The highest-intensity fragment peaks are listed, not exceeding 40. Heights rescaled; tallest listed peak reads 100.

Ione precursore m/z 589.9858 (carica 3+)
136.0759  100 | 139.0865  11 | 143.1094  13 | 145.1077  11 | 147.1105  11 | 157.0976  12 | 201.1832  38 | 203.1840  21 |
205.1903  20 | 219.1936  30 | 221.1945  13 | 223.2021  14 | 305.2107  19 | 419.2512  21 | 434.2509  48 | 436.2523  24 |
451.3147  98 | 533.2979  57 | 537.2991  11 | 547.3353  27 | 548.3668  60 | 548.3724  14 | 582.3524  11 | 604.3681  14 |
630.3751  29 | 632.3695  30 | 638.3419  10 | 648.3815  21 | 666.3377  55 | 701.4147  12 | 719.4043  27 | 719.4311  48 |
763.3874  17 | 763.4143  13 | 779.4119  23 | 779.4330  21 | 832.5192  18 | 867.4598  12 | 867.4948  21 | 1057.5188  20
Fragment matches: 136.0759 = Imm-Y; 305.2107 = tag ion; 436.2523 = b1; 451.3147 = y1; 537.2991 = b2; 548.3724 = y2; 638.3419 = a3; 666.3377 = b3; 779.4330 = b4; 1057.5188 = b6
Assignment: [iTRAQ8plex]-MTELYDYPK[iTRAQ8plex] (almost certain, 99%)
Theoretical neutral mass: 1766.9374 Da; Intensity explained: 35%; Bonds covered: 7 of 8; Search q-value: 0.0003

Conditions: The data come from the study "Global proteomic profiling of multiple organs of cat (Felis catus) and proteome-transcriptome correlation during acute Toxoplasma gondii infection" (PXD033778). Derived from Felis catus. Experimental condition: time: 7 days post-infection. The sample was digested using trypsin. MS instrument: TripleTOF 5600.